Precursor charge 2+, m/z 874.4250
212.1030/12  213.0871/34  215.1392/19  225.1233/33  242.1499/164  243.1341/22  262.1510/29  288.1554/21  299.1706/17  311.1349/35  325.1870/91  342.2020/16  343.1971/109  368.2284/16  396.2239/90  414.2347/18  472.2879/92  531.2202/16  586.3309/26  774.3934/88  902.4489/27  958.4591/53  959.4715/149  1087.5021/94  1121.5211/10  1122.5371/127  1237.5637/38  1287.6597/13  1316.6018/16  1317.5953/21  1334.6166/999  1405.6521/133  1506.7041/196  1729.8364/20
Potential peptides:
1. LQTAPDYGQGMNPISR (0.99)
Modifications: none; Mass error: -0.3 ppm; Intensity explained: 88%; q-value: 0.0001; Measured neutral mass: 1746.835 Da; Order not shown by the fragments: L1-Q2, G10-M11, P13-I14, S15-R16
What each peak is: 212.1030 [int NP]; 213.0871 [int PD]; 225.1233 [b2-17]; 242.1499 [b2]; 262.1510 [y2]; 325.1870 [b3-18]; 343.1971 [b3]; 396.2239 [b4-18]; 414.2347 [b4]; 472.2879 [y4]; 586.3309 [y5]; 774.3934 [y7]; 902.4489 [y8]; 959.4715 [y9]; 1122.5371 [y10]; 1237.5637 [y11]; 1316.6018 [y12-18]; 1317.5953 [y12-17]; 1334.6166 [y12]; 1405.6521 [y13]; 1506.7041 [y14]

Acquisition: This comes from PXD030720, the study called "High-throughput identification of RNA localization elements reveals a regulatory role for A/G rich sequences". Organism of origin: Mus musculus. The sample: material: RNA pull-down eluate from differentiated neuronal cell lysate; extract: desthiobiotinylated RNA affinity purification. Enzyme: trypsin. Instrument used: Q Exactive HF. Multiply charged fragments may be listed at their singly charged m/z, since the data were charge-deconvoluted.